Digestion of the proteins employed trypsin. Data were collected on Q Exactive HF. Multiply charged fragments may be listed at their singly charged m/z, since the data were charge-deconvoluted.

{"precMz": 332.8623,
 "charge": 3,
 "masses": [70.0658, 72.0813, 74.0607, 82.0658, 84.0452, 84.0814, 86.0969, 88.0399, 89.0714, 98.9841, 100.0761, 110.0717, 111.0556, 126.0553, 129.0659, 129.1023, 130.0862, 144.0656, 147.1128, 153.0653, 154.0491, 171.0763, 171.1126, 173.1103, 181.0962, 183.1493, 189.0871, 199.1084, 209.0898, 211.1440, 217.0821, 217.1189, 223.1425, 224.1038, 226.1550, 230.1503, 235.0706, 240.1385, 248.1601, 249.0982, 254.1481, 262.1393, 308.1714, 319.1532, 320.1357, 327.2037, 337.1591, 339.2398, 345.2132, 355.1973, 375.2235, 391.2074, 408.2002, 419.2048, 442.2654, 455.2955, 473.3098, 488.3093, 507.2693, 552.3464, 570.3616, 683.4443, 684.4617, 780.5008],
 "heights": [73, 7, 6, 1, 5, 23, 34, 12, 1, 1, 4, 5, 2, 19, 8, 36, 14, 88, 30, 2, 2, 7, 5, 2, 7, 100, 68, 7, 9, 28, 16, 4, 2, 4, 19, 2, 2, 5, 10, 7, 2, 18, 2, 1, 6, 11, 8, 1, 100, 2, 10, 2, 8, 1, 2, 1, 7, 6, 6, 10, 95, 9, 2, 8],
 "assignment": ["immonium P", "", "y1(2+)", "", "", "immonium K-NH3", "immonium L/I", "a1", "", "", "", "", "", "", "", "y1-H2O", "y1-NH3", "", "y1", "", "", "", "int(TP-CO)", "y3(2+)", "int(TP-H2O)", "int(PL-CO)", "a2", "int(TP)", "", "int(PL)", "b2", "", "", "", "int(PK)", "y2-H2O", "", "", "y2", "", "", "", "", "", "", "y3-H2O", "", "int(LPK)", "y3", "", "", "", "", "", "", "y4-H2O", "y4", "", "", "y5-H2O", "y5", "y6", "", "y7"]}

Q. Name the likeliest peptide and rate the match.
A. DTPLPKPTK
Confidence: 99%

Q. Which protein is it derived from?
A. ATP citrate synthase (VDGE_06973, A0A444SB98), residues 65 to 73 (other genes whose proteins hold it: 1).

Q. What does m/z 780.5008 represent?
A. m/z 780.5008 = y7; the last 7 residues (PLPKPTK), charge 1+.

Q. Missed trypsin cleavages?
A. No.